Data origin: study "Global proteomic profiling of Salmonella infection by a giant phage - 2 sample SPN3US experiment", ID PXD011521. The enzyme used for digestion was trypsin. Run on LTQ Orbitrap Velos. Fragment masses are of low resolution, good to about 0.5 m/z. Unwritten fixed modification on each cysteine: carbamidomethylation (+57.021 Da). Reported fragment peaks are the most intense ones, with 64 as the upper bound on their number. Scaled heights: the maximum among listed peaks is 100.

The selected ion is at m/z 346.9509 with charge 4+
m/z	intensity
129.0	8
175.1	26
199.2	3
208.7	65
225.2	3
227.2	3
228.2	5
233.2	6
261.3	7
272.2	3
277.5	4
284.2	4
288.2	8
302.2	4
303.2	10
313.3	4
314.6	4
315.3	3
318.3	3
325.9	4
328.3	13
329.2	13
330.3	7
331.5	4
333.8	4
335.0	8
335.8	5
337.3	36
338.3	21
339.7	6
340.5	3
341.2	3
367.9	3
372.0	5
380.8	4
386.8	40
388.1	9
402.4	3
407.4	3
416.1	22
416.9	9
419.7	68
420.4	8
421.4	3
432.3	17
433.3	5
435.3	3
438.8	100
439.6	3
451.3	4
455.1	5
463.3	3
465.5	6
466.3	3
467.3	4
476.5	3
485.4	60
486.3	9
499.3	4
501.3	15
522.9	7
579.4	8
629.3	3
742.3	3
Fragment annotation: 438.8 y12^3, 419.7 y11^3, 208.7 y3^2, 485.4 b10^2, 386.8 y10^3, 175.1 y1, 416.1 y7^2 or y3, 303.2 y2, 388.1 y6^2, 579.4 y10^2, 129.0 b2, 522.9 y9^2, 228.2 b3, 455.1 b5, 341.2 b4
ID: AGVLNVGDKDLKR
ID confidence: 99%
Modified residues: none
Theoretical neutral mass: 1383.7834 Da
Precursor mass error: -6.4 ppm
Share of listed intensity explained: 59%
Precursor neutral mass: 1383.774 Da
Order not fixed by the main ion series: V6-G7, D8-D10